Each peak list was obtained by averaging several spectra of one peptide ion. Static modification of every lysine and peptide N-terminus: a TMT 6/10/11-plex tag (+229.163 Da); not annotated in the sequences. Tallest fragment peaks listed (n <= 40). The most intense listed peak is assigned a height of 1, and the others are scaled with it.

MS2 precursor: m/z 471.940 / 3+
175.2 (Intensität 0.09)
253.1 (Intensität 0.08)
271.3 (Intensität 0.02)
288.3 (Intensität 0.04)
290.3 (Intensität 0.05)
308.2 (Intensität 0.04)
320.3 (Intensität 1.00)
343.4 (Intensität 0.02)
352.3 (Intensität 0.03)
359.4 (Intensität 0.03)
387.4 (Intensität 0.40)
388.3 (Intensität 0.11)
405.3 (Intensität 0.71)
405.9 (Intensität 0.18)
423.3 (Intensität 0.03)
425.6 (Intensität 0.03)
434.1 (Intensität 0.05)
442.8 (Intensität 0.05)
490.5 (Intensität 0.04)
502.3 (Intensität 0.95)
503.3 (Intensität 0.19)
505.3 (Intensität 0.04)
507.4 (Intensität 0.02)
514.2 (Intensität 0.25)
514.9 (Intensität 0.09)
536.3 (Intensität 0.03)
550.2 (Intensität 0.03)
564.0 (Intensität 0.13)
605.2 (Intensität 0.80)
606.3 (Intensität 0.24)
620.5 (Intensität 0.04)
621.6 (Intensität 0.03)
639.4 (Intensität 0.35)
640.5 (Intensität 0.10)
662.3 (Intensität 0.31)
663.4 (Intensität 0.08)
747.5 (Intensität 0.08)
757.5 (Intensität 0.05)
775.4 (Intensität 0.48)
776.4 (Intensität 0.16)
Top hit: LFDGLHDVLR, 99%
Molecular formula: C62[13C]4H105N16[15N]O17
Calculated monoisotopic mass: 1412.7979 Da
Matched intensity: 87%
Bonds covered: 9 of 9
Residues the ladder does not order: none
Fragment assignments: 175.2 y1, 288.3 y2, 387.4 y3, 502.3 y4, 639.4 y5, 320.3 y5^2+, 405.3 y7^2+, 536.3 y9^2+, 343.4 b1, 490.5 b2, 605.2 b3, 662.3 b4, 775.4 b5, 514.2 b7^2+, 564.0 b8^2+, 620.5 b9^2+, 757.5 b5-H2O, 505.3 b7-H2O^2+, 503.3 y4 isotope, 606.3 b3 isotope, 640.5 y5 isotope, 663.4 b4 isotope, 776.4 b5 isotope

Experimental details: Derived from Zea mays. Which fragmentation method? CID. Expect fragment mass errors of up to 0.5 m/z.